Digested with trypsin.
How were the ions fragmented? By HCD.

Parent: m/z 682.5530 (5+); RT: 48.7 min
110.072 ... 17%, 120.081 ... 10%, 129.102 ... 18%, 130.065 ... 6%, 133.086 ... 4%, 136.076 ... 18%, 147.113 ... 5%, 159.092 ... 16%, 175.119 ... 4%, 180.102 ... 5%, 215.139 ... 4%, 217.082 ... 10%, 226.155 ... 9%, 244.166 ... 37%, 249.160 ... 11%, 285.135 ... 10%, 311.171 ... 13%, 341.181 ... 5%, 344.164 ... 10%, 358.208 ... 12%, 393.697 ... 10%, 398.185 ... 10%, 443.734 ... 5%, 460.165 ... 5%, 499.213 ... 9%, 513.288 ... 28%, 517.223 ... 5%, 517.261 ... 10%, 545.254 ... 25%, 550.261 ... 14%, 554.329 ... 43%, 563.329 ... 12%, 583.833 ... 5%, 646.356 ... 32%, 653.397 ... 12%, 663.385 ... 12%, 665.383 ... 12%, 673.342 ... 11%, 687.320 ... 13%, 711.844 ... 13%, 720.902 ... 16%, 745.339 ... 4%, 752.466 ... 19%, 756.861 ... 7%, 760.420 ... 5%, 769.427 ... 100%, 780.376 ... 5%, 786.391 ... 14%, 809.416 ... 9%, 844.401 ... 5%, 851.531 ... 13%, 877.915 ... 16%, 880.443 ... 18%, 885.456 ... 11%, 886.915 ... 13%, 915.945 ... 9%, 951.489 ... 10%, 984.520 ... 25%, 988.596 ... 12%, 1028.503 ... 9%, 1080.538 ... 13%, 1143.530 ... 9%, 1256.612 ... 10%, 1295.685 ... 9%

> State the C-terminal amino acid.
K (lysine).

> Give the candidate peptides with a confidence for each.
IM(ox)HFPTWVDLKGEDSVPDTVHHVVVPVNPK
Confidence: near certain

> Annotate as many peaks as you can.
147.113: y1, 244.166: y2, 358.208: y3, 554.329: y5, 653.397: y6, 752.466: y7, 851.531: y8, 988.596: y9, 563.329: y10(2+), 663.385: y12(2+), 720.902: y13(2+), 769.427: y14(2+), 513.288: y14(3+), 984.520: y18(2+), 398.185: b3, 545.254: b4, 1028.503: b8, 1143.530: b9, 1256.612: b10, 886.915: b15(2+), 129.102: y1-H2O, 226.155: y2-H2O, 341.181: y3-NH3, 760.420: y14-H2O(2+), 877.915: b15-H2O(2+), 517.261: a4, 217.082: int. DT, 285.135: int. HF, 311.171: int. PVN, 550.261: int. PDTVH, 687.320: int. PDTVHH, 110.072: imm(H), 120.081: imm(F), 159.092: imm(W)

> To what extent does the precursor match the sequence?
Theoretical m/z 682.5540; mass error -1.5 ppm.

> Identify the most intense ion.
Ion: y14(2+). m/z: 769.427. Corresponds to the last 14 residues (PDTVHHVVVPVNPK), charge 2+.